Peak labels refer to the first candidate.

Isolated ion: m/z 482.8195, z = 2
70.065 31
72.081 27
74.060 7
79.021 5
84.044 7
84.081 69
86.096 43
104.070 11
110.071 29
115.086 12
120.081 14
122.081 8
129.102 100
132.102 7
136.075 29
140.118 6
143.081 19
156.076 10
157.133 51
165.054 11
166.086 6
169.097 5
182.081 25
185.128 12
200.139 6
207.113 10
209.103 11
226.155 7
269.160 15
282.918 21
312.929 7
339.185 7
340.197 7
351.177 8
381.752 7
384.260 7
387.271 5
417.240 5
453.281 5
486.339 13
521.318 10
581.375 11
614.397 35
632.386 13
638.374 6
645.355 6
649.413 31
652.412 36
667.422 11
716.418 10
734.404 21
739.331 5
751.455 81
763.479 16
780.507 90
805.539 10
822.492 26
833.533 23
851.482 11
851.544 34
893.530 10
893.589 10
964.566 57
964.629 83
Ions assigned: 84.08 Imm-K-NH3, 86.10 Imm-L/I, 110.07 Imm-H, 132.10 y1, 157.13 a2, 185.13 b2, 269.16 y2, 340.20 y3, 384.26 b4, 453.28 y4, 581.38 y5, 652.41 y6, 763.48 y7-NH3, 780.51 y7, 805.54 a8, 833.53 b8, 893.59 y8, 964.63 precursor
Shortlist:
  AIKAKIAHL (confident, 99%)
Calculated mass: 963.6229 Da
Mass error: +1.6 ppm
Explained intensity: 39%
Bond coverage: 8 of 8
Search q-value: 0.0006
Organism: Homo sapiens
Neutral mass: 963.624 Da
Residues the ladder does not order: none
Probably co-isolated: AAAHQVRVL (2+, m/z 482.79): 143.08 b2, 351.18 b4, 387.27 y3, 486.34 y4, 614.40 y5, 734.40 b7, 751.46 y6, 822.49 y7, 893.53 y8

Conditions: Species listed for the study: Homo sapiens and Human immunodeficiency virus 1. Experimental condition: strain: CD4.221-C*12:02; material: B lymphoblastoid cells; treatment: HIV-1 NL4-3 infection; genotype: virus wild type; time: 3 days post infection; extract: HLA class I peptides (W6/32 immunoprecipitation); fraction: odd fraction pool. These are peptides measured without any protease digest. Measurements were performed with Q Exactive HF as the instrument.